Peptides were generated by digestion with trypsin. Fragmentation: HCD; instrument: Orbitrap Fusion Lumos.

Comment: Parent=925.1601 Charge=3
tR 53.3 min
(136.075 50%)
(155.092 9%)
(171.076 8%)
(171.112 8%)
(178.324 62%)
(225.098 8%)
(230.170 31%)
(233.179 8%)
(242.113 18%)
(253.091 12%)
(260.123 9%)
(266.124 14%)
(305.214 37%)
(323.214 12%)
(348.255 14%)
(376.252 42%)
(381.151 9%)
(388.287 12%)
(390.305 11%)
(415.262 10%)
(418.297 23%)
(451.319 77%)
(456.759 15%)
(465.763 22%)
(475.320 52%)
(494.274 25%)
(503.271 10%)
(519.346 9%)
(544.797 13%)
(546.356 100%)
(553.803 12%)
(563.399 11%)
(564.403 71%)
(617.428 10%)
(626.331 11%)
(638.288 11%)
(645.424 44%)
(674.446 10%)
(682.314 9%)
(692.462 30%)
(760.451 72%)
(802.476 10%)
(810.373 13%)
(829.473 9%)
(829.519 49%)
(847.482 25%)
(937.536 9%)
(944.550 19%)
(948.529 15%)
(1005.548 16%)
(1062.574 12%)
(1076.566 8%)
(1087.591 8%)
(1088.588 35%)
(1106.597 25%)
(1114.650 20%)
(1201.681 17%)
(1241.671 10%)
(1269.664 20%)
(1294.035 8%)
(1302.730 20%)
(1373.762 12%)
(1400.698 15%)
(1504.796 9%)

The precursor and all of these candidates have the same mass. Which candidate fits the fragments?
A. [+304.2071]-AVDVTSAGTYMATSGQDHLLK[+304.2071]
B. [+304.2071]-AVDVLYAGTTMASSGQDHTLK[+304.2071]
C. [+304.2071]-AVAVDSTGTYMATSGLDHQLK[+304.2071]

Best fit: C

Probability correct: 0.99
Annotation: 451.32 (y1) | 564.40 (y2) | 692.46 (y3) | 829.52 (y4) | 415.26 (y4++) | 944.55 (y5) | 1114.65 (y7) | 1201.68 (y8) | 1302.73 (y9) | 1373.76 (y10) | 1504.80 (y11) | 376.25 (b1) | 475.32 (b2) | 546.36 (b3) | 645.42 (b4) | 760.45 (b5) | 847.48 (b6) | 948.53 (b7) | 1005.55 (b8) | 1106.60 (b9) | 1269.66 (b10) | 1400.70 (b11) | 674.45 (y3-H2O) | 829.47 (b6-H2O) | 1088.59 (b9-H2O) | 348.26 (a1) | 617.43 (a4) | 1241.67 (a10) | 171.11 (int VA) | 225.10 (int DH-CO) | 242.11 (int TGT-H2O) | 253.09 (int DH) | 260.12 (int TGT) | 266.12 (int HQ) | 381.15 (int DHQ) | 136.08 (imm(Y)) | 305.21 (intact tag)